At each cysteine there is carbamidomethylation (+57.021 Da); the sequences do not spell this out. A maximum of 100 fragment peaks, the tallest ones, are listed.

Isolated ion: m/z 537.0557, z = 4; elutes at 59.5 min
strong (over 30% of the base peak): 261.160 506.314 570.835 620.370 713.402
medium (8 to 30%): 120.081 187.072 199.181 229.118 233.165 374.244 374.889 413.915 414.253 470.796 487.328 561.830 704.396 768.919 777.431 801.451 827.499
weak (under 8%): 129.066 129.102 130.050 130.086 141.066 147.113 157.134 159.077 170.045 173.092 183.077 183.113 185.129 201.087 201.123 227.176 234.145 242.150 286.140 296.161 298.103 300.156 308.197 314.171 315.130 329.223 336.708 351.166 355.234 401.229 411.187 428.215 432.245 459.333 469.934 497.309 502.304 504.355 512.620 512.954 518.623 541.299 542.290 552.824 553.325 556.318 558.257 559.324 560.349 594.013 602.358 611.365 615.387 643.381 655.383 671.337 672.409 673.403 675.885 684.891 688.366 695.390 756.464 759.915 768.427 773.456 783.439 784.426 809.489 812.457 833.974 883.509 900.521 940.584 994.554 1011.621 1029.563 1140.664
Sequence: no peptide assigned

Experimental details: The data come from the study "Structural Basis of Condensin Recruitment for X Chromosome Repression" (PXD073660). The sample is from Caenorhabditis elegans. Sample details: treatment: BS3 cross-linking; dose: 0.5 mM BS3; extract: in-gel trypsin digest of cross-linked bands. Digested with trypsin. Instrument used: Orbitrap Ascend.